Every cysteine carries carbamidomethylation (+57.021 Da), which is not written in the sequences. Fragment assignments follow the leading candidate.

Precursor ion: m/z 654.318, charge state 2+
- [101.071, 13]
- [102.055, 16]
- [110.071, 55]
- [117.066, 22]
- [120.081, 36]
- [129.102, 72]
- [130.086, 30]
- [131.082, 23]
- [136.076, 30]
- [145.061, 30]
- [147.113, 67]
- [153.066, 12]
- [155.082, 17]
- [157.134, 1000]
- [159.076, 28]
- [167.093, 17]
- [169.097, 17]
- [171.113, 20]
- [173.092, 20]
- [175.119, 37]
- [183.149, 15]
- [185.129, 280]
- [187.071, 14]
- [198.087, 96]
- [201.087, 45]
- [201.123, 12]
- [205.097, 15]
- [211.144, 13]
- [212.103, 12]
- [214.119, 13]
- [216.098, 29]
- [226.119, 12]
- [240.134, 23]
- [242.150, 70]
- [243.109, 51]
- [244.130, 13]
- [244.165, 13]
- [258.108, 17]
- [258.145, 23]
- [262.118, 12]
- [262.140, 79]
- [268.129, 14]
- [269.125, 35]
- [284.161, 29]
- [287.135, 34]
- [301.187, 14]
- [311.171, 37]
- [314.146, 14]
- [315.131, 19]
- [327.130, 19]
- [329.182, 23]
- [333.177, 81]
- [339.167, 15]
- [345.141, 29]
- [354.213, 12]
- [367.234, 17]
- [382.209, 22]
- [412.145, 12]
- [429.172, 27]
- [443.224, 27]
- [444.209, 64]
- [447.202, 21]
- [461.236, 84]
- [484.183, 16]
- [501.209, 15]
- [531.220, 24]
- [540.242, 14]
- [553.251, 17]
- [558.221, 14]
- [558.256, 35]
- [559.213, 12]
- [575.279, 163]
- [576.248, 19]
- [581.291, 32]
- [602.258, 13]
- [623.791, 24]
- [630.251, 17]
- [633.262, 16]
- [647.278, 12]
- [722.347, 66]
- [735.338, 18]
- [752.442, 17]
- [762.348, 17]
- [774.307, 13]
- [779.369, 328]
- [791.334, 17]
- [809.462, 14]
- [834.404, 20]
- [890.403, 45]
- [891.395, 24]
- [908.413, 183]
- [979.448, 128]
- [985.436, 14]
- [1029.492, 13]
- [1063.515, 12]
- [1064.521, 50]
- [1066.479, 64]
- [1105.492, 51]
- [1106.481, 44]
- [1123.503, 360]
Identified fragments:
147.11,y1
262.14,y2
333.18,y3
461.24,y4
575.28,y5
722.35,y6
779.37,y7
908.41,y8
979.45,y9
1066.48,y10
1123.50,y11
185.13,b2
242.15,b3
329.18,b4
129.10,y1-18
130.09,y1-17
244.13,y2-18
443.22,y4-18
444.21,y4-17
558.26,y5-17
762.35,y7-17
890.40,y8-18
1105.49,y11-18
1106.48,y11-17
553.25,y11-18^2+
311.17,b4-18
382.21,b5-18
157.13,a2
301.19,a4
117.07,internal GS-28
131.08,internal SA-28
145.06,internal GS
159.08,internal SA
171.11,internal IG
173.09,internal AE-28
187.07,internal EG
198.09,internal GSA-18
201.09,internal AE
205.10,internal GF
216.10,internal GSA
240.13,internal IGS-18
243.11,internal NQ
258.11,internal AEG
258.15,internal IGS
262.12,internal FN
314.15,internal NQA
315.13,internal QAD
345.14,internal GSAE
429.17,internal NQAD
447.20,internal GFNQ
101.07,Imm-Q
102.06,Imm-E
120.08,Imm-F
ID: AIGSAEGFNQADK, 99%
PTMs: none | Molecular formula: C55H86N16O21 | Calculated mass: 1306.6153 Da | Share of listed intensity explained: 82% | Backbone bonds with an ion: 11 of 12 | Source protein: Cytoplasmic dynein 1 heavy chain 1 (DYNC1H1, Q14204) | Organism: Homo sapiens | Precursor neutral mass: 1306.621 Da

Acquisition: This sample is of Homo sapiens origin. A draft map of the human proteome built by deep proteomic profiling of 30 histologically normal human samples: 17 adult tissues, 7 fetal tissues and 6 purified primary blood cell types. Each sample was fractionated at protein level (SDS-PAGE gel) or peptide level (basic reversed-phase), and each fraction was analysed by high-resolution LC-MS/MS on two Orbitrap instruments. Conditions of this sample: clinical group: histologically normal; time: adult; material: lung; extract: basic reversed-phase peptide fractionation; method: basic reversed-phase fractionation, LTQ Orbitrap Velos; fraction: 20. Dissociation method: HCD.